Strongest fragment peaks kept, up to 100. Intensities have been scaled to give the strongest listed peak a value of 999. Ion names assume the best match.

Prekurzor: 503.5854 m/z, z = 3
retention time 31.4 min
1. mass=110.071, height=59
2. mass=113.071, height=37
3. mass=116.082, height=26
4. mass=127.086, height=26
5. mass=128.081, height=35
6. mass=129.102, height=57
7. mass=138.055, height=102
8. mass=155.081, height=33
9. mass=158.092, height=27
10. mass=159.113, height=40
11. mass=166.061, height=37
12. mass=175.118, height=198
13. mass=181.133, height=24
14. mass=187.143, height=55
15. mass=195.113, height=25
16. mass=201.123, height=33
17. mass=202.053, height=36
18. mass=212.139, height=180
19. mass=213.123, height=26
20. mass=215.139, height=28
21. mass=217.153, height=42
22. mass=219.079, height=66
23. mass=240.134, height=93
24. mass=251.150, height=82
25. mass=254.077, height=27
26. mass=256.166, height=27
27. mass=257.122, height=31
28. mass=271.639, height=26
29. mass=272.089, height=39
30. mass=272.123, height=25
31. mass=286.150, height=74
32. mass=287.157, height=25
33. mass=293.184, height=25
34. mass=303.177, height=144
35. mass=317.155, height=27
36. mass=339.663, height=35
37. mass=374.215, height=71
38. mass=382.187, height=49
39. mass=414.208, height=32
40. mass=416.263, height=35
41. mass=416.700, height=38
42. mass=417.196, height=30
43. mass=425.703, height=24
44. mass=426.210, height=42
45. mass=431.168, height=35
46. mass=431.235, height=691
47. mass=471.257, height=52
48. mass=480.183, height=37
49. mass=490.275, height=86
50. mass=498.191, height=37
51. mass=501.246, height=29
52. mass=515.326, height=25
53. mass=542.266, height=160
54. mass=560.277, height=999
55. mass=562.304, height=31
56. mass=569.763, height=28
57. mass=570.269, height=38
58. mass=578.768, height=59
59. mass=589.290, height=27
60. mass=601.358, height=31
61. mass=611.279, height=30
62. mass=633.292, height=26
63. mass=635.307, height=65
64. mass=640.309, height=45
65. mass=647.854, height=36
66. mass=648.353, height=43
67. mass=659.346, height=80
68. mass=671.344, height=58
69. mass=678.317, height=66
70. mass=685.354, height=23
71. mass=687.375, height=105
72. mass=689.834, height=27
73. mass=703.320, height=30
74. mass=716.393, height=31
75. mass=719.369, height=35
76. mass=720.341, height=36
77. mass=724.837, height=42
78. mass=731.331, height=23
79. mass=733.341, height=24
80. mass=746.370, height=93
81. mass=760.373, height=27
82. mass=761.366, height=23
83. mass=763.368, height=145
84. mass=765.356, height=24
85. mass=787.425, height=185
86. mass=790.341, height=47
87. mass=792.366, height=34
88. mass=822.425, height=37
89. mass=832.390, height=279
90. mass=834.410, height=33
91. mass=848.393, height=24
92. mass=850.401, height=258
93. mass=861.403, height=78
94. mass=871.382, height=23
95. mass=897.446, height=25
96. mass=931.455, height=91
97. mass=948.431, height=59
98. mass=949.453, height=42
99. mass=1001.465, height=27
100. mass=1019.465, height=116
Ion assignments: 175.118: y1; 303.177: y2; 374.215: y3; 431.235: y4; 560.277: y5; 659.346: y6; 746.370: y7; 861.403: y8; 948.431: y9; 1019.465: y10; 578.768: y11++; 635.307: y12++; 240.134: b2; 490.275: b4; 648.353: b6; 763.368: b7; 382.187: b7++; 850.401: b8; 425.703: b8++; 158.092: y1-NH3; 286.150: y2-NH3; 414.208: y4-NH3; 542.266: y5-H2O; 271.639: y5-H2O++; 1001.465: y10-H2O; 569.763: y11-H2O++; 832.390: b8-H2O; 416.700: b8-H2O++; 417.196: b8-NH3++; 931.455: b9-H2O; 113.071: a1; 212.139: a2; 251.150: int(IH); 257.122: int(GAQ); 110.071: Imm-H; 570.269: y11-H2O++ iso1
Candidates:
1. [+26.0157]-NVIHASDSVEGAQR [0.90]
Modifications: an acetaldehyde adduct on the N-terminus
Matched intensity: 65%
Cleavages seen: 12 of 13
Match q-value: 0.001
Source protein: Nucleoside diphosphate kinase, mitochondrial (NME4, O00746)
Residues: 148-161
Order not fixed by the main ion series: N1-V2

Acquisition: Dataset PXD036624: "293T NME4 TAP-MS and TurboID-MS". The sample under study is from Homo sapiens. Sample conditions: strain: HEK293T; material: cells; treatment: bait: NME4. Enzyme used for proteolysis: trypsin. Spectra were recorded on Q Exactive HF using HCD fragmentation.